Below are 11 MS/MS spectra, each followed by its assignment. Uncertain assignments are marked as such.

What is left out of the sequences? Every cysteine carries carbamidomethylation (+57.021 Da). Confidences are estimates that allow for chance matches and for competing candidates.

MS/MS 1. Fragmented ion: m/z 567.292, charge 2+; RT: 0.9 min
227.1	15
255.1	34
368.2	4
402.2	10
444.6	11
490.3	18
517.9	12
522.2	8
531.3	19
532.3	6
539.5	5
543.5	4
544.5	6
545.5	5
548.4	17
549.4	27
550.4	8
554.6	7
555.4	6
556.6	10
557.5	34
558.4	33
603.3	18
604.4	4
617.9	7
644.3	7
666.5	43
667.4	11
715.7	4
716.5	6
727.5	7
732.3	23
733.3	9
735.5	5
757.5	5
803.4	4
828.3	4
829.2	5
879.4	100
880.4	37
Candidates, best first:
#1 [Delta:H(2)C(2)]-VEFEITNGAK	35%
#2 none of these	65%
Precursor neutral mass: 1132.569 Da
Annotated peaks: 490.3: y5, 603.3: y6, 732.3: y7, 879.4: y8, 255.1: b2, 402.2: b3, 531.3: b4, 644.3: b5, 727.5: b6-H2O, 227.1: a2, 532.3: b4 M+1, 604.4: y6 M+1, 733.3: y7 M+1, 880.4: y8 M+1

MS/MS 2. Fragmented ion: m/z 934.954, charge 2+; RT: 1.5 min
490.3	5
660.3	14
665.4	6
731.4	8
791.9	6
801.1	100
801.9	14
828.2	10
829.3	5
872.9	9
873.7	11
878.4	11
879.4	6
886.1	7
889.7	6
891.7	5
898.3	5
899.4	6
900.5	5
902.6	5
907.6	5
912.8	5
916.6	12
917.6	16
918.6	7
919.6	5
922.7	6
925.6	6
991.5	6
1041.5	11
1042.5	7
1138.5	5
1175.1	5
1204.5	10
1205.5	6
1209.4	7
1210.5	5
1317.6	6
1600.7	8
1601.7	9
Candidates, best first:
#1 [Delta:H(2)C(2)]-LEPGELYYFAGIDEAR	90%
Modified residues: an acetaldehyde adduct on the N-terminus | Backbone bonds with an ion: 8 of 15 | Precursor neutral mass: 1867.893 Da
Annotated peaks: 490.3: y4, 660.3: y6, 731.4: y7, 878.4: y8, 1041.5: y9, 1204.5: y10, 1317.6: y11, 1600.7: y14, 801.1: y14²⁺, 665.4: b6, 828.2: b7, 991.5: b8, 1138.5: b9, 791.9: y14-H2O²⁺, 829.3: b7 M+1, 879.4: y8 M+1, 1042.5: y9 M+1, 1205.5: y10 M+1, 1601.7: y14 M+1

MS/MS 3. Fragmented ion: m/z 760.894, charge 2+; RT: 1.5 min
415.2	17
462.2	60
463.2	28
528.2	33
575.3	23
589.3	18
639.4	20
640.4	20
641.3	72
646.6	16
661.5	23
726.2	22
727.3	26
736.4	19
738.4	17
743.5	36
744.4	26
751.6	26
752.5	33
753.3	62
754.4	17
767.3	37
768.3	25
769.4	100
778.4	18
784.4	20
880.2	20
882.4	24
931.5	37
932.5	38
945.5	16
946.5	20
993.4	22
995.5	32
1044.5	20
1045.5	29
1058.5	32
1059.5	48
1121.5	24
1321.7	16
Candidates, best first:
#1 AQYLIDQ[Deamidated]LLSEAR	65%
#2 none of these	35%
Precursor neutral mass: 1519.773 Da
Annotated peaks: 462.2: y4, 575.3: y5, 932.5: y8, 1045.5: y9, 1321.7: y11, 661.5: y11²⁺, 589.3: b5, 946.5: b8, 1059.5: b9

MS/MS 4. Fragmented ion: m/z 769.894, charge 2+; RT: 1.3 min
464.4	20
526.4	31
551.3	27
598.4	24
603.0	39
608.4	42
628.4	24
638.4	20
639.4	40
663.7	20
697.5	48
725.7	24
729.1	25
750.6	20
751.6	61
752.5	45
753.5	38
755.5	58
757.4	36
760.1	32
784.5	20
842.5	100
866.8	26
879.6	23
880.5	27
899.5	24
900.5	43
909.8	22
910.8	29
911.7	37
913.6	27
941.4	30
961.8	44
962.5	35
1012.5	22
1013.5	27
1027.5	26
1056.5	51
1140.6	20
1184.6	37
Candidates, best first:
#1 [Acetyl]-GLAAGADVSFGSFGLK	80%
#2 none of these	20%
Precursor neutral mass: 1537.773 Da
Annotated peaks: 464.4: y4, 551.3: y5, 608.4: y6, 755.5: y7, 842.5: y8, 941.4: y9, 1056.5: y10, 1184.6: y12, 628.4: y13²⁺, 663.7: y14²⁺, 598.4: b7, 697.5: b8, 784.5: b9, 913.6: b10-H2O

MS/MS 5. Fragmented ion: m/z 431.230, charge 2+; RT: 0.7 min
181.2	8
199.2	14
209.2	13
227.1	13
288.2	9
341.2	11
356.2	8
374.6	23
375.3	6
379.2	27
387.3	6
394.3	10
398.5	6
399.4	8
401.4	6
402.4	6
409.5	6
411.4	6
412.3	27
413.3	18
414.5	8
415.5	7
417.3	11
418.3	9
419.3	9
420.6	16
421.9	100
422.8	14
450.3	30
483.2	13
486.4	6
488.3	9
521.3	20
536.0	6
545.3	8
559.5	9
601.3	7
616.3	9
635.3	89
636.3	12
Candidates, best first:
#1 [Acetyl]-ALNAAGFR	85%
#2 none of these	15%
Modified residues: acetylation on the N-terminus | Backbone bonds with an ion: 4 of 7 | Precursor neutral mass: 860.445 Da
Annotated peaks: 379.2: y3, 450.3: y4, 521.3: y5, 635.3: y6, 227.1: b2, 341.2: b3, 412.3: b4, 483.2: b5, 209.2: b2-H2O, 199.2: a2, 421.9: parent-H2O²⁺, 636.3: y6 M+1

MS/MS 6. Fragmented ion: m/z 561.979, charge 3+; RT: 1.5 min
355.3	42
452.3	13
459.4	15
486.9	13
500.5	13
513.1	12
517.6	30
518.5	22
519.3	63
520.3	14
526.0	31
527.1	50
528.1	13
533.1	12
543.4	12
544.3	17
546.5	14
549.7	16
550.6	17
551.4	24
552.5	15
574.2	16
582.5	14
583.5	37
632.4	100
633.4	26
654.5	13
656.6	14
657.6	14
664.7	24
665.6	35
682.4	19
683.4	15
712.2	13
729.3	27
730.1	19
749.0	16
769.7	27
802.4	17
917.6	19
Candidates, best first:
#1 KLLPW[Oxidation]IDGLLDAGEK	60%
#2 KLLP[Oxidation]WIDGLLDAGEK	25%
Precursor neutral mass: 1682.915 Da
Annotated peaks for the first candidate: 519.3: y5, 632.4: y6, 802.4: y8, 917.6: y9, 459.4: y9²⁺, 665.6: y12²⁺, 355.3: b3, 452.3: b4, 654.5: b5, 527.1: b9²⁺, 583.5: b10²⁺, 769.7: b14²⁺ or y14-H2O²⁺, 520.3: y5 M+1, 633.4: y6 M+1

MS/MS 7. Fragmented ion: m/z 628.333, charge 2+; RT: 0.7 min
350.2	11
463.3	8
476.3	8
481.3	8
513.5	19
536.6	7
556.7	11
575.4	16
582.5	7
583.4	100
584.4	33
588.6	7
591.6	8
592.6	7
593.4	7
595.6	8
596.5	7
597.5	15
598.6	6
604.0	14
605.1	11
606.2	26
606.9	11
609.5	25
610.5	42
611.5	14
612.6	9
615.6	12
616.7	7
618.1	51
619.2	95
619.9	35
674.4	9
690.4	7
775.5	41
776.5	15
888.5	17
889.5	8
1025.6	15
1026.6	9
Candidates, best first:
#1 [Acetyl]-TSHITVVVSDR	80%
#2 none of these	20%
Precursor neutral mass: 1254.651 Da
Annotated peaks: 476.3: y4, 575.4: y5, 674.4: y6, 775.5: y7, 888.5: y8, 1025.6: y9, 513.5: y9²⁺, 481.3: b4, 582.5: b5, 350.2: b3-H2O, 463.3: b4-H2O, 619.2: parent-H2O²⁺, 776.5: y7 M+1, 889.5: y8 M+1, 1026.6: y9 M+1

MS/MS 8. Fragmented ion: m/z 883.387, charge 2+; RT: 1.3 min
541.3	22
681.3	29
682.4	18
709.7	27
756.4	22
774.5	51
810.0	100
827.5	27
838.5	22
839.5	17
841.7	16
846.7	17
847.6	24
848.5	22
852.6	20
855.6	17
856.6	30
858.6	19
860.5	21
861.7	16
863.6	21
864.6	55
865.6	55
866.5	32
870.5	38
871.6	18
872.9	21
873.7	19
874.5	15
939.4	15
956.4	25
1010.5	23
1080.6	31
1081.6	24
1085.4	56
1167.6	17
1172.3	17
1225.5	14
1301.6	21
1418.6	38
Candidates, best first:
#1 [Delta:H(2)C(2)]-SQDLASQAEESFVEAE	30%
#2 none of these	70%
Precursor neutral mass: 1764.759 Da
Annotated peaks: 681.3: y6, 939.4: y8, 1010.5: y9, 1225.5: y11, 541.3: b5, 756.4: b7, 827.5: b8, 956.4: b9, 1085.4: b10, 1418.6: b13, 1301.6: b12-H2O

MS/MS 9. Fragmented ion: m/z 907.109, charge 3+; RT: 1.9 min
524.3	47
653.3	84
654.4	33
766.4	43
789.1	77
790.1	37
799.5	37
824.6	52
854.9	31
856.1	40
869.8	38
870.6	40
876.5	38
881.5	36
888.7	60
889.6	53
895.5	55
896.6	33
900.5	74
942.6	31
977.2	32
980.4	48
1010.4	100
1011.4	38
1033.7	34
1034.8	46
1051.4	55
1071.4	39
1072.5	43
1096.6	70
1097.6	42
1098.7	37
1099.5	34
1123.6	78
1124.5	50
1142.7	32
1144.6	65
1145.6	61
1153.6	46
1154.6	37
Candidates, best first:
#1 YAVTAM[Oxidation]LDVALN[Deamidated]SEAGPVPLADISER	45%
#2 YAVTAM[Oxidation]LDVALNSEAGPVPLADISER picked at isotope +1	35%
#3 none of these	20%
Precursor neutral mass: 2718.305 Da
Annotated peaks for the first candidate: 900.5: y8, 1096.6: y10, 1153.6: y11, 870.6: y17²⁺, 653.3: b6, 766.4: b7, 881.5: b8, 980.4: b9, 1051.4: b21²⁺ or b10, 654.4: b6 M+1, 1097.6: y10 M+1, 1154.6: y11 M+1

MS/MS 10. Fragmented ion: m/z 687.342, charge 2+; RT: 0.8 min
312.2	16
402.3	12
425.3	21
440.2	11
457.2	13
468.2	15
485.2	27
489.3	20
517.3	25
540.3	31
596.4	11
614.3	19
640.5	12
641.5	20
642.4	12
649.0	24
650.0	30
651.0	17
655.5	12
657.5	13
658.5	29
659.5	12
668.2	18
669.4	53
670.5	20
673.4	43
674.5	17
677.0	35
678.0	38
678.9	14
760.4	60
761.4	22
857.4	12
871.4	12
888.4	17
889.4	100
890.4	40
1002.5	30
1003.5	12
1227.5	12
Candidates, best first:
#1 AGDQIQ[Deamidated]SGVDAAIK	98%
Modified residues: deamidation on Q6 | Backbone bonds with an ion: 7 of 13 | Precursor neutral mass: 1372.669 Da
Annotated peaks: 402.3: y4, 517.3: y5, 673.4: y7, 760.4: y8, 889.4: y9, 1002.5: y10, 485.2: b5, 614.3: b6, 857.4: b9, 1227.5: b13, 871.4: y9-H2O, 468.2: b5-NH3, 596.4: b6-H2O, 457.2: a5, 678.0: parent-H2O²⁺, 674.5: y7 M+1, 761.4: y8 M+1, 890.4: y9 M+1, 1003.5: y10 M+1

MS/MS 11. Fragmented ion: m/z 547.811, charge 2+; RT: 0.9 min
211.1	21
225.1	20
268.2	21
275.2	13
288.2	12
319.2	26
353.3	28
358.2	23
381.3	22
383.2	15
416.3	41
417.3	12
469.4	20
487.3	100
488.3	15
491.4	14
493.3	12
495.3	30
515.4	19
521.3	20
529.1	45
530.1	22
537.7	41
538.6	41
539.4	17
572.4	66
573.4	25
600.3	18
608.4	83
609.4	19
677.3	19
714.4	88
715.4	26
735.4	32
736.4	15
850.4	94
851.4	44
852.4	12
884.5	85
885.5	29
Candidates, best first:
#1 [Delta:H(2)C(2)]-IAGINIPDQK	80%
#2 none of these	20%
Precursor neutral mass: 1093.607 Da
Annotated peaks: 275.2: y2, 487.3: y4, 600.3: y5, 714.4: y6, 884.5: y8, 211.1: b2, 268.2: b3, 381.3: b4, 495.3: b5, 608.4: b6, 353.3: a4, 538.6: parent-H2O²⁺, 488.3: y4 M+1, 609.4: b6 M+1, 715.4: y6 M+1, 885.5: y8 M+1

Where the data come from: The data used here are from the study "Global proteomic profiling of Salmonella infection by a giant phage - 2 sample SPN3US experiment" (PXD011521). Digestion of the proteins employed trypsin. Spectra from LTQ Orbitrap Velos. Expect fragment mass errors of up to 0.5 m/z.